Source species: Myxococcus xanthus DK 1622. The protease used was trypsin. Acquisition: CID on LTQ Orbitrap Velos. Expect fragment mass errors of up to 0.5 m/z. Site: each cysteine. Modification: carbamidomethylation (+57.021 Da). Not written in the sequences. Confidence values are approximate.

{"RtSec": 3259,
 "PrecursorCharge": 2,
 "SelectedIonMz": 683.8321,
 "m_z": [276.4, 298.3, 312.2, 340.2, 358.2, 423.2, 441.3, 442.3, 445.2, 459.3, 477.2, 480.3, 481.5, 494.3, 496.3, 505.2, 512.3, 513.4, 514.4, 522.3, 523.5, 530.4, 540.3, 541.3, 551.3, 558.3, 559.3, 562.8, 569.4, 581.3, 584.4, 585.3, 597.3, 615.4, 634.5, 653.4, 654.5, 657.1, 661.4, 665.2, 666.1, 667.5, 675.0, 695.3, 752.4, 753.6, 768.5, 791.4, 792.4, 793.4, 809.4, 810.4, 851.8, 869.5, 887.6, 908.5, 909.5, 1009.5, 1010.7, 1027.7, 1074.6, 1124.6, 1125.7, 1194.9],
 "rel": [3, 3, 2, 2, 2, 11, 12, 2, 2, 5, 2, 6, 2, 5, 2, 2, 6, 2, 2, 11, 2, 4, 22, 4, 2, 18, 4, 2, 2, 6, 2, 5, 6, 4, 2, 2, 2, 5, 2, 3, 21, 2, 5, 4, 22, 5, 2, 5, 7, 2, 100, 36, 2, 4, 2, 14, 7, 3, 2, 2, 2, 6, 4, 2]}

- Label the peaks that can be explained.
  809.4: y8 | 810.4: y8 iso1 | 540.3: b5-H2O | 752.4: y7 | 558.3: b5 | 908.5: y9 | 441.3: b4-H2O | 423.2: y3 | 909.5: y9 iso1 | 792.4: y8-NH3 | 480.3: y4 | 597.3: b6-H2O | 581.3: y5 | 1124.6: y11 | 459.3: b4 | 791.4: y8-H2O | 675.0: p-H2O^2+ | 753.6: y7 iso1 | 695.3: y6 | 530.4: a5 | 1125.7: y11 iso1 | 559.3: b5 iso1 | 615.4: b6 | 869.5: b9-H2O | 1009.5: y10 | 358.2: b3 | 442.3: b4-H2O iso1 | 887.6: b9 | 340.2: b3-H2O | 793.4: y8-NH3 iso1 | 481.5: y4 iso1 | 1010.7: y10 iso1

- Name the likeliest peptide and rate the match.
  ELDTVGGNTGFTR
Conf.: near certain
Competing matches: none close

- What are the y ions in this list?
  y3, y4, y5, y6, y7, y8, y9, y10 and y11.

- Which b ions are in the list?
  b3, b4, b5, b6 and b9.

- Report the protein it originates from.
  TonB dependent receptor (MXAN_5023, Q1D2E5), residues 283 to 295.

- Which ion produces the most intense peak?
  The m/z 809.4 peak is y8, meaning the last 8 residues (GGNTGFTR), charge 1+.